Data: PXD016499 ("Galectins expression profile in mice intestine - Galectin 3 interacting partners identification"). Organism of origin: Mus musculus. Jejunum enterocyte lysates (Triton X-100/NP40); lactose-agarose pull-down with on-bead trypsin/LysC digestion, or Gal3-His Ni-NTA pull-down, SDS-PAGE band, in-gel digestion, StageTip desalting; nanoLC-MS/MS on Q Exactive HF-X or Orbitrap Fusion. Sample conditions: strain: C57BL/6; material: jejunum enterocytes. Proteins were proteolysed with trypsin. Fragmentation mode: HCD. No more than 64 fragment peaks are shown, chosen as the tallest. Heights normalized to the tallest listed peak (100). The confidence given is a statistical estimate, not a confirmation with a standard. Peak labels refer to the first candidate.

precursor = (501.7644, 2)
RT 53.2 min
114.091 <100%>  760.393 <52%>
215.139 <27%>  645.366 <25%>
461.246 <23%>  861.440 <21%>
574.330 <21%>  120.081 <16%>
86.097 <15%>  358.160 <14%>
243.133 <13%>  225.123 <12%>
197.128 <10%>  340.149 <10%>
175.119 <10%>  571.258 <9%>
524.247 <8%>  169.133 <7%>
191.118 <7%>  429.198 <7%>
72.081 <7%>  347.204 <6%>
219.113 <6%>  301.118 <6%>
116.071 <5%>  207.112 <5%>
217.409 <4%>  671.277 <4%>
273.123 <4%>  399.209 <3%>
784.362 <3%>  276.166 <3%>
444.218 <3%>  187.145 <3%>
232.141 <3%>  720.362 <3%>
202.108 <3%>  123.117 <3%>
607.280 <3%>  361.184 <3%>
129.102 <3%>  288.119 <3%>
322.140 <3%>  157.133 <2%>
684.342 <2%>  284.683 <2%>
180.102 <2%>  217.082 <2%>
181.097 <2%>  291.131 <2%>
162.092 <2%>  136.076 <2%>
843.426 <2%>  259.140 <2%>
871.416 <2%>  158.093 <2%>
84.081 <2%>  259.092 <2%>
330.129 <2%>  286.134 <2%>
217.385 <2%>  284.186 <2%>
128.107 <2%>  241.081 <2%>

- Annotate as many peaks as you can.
  175.12 (y1 +R), 276.17 (y2 +T), 347.20 (y3 +A), 461.25 (y4 +N), 574.33 (y5 +L), 645.37 (y6 +A), 760.39 (y7 +D), 861.44 (y8 +T), 243.13 (b2 +[Acetyl]-VT), 358.16 (b3 +D), 429.20 (b4 +A), 158.09 (y1-NH3), 259.14 (y2-NH3), 444.22 (y4-NH3), 843.43 (y8-H2O), 225.12 (b2-H2O), 340.15 (b3-H2O), 114.09 (a1), 215.14 (a2), 217.08 (internal TD), 288.12 (internal TDA), 72.08 (imm V), 86.10 (imm L/I)

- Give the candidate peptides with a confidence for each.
  [Acetyl]-VTDALNATR (high, 85%)

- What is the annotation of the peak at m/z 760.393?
  The peak at m/z 760.393 is y7: the last 7 residues (DALNATR), charge 1+.

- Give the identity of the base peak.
  What appears at m/z 114.091 is a1, namely the first residue (V), charge 1+, minus CO.